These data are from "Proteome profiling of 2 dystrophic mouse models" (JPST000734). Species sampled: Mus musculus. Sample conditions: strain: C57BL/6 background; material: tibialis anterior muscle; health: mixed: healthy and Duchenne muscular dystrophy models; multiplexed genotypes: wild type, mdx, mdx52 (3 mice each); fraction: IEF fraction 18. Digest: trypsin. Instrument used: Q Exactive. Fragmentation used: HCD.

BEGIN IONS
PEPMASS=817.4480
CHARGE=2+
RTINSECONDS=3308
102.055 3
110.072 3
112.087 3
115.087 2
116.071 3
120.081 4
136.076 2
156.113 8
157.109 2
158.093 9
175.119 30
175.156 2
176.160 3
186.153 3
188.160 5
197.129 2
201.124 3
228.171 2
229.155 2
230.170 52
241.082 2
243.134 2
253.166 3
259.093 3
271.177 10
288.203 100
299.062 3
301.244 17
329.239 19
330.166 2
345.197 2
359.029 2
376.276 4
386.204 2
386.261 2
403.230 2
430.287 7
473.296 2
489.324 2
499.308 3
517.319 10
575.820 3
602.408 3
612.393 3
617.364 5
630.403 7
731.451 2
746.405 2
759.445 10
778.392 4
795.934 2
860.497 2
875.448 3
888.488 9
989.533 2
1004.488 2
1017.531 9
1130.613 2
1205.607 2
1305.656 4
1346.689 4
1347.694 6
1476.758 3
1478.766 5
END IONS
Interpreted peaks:
102.055,imm(E)
112.087,imm(R-NH3)
157.109,y1-H2O
158.093,y1-NH3
175.119,y1
201.124,internal-SL
230.170,tag ion
241.082,internal-EE-H2O
243.134,internal-LE
259.093,internal-EE
271.177,y2-NH3
288.203,y2
301.244,a1
329.239,b1
330.166,internal-SLE
386.204,y3-NH3
403.230,y3
430.287,b2
489.324,a3
499.308,b3-H2O
517.319,b3
602.408,a4
612.393,b4-H2O
617.364,y5
630.403,b4
731.451,a5
746.405,y6
759.445,b5
860.497,a6
875.448,y7
888.488,b6
989.533,a7
1004.488,y8
1017.531,b7
1130.613,b8
1305.656,y11
1346.689,b10
1347.694,b10 isotope
Top hit: [TMT6plex]-VTSLEEELTDLR
How sure: near certain, 99%
Not ruled out: nothing close
Mods: a TMT 6/10/11-plex tag on the N-terminus
Chemical formula: C67[13C]4H121N16[15N]O26
Share of listed intensity explained: 82%
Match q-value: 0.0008
Protein: FK506-binding protein 15 (Fkbp15, Q6P9Q6)
Organism: Mus musculus